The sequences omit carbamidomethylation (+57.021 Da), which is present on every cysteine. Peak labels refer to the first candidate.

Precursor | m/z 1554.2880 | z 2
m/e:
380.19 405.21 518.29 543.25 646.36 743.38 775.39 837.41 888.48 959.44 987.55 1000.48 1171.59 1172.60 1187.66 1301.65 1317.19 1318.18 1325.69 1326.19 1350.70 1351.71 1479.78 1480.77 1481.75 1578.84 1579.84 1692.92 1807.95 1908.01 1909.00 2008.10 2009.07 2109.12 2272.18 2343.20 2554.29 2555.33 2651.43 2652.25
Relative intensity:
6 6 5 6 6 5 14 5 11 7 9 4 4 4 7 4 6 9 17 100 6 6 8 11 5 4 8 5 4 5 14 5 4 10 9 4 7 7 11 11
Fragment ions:
380.19: internal-APPN
405.21: y4
518.29: y5
543.25: internal-PPNAY
646.36: y6
775.39: y7
837.41: b9
888.48: y8
987.55: y9
1000.48: b10
1171.59: y21^2
1187.66: y11
1301.65: b13
1317.19: y24-17^2
1325.69: y24^2
1350.70: y12
1351.71: y12+i
1479.78: y13
1480.77: y13+i
1578.84: y14
1908.01: y17
Top hit: VGETAPPNAYTVTDLVEYSIVIEQLSNGK
Confidence: confident, 99%
Chemical formula: C138H219N33O48; Calculated mass: 3106.5710 Da; Bonds covered: 16 of 28; Source protein: Dolichyl-diphosphooligosaccharide--protein glycosyltransferase 48 kDa subunit (Ddost, G3H9T1); Neutral mass: 3106.561 Da; Order taken from the database: V1-A5, P6-N8, T11-V12, D14-L15, S19-I20, S26-K29

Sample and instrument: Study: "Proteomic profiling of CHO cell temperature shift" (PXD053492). Organism(s): Cricetulus griseus. Experimental condition: strain: CHO-K1 (monoclonal antibody producing); material: cells; medium: SFM-II; treatment: 37 °C (no shift). Digested with trypsin. The peptide ions were fragmented by HCD; the mass spectrometer was Orbitrap Eclipse.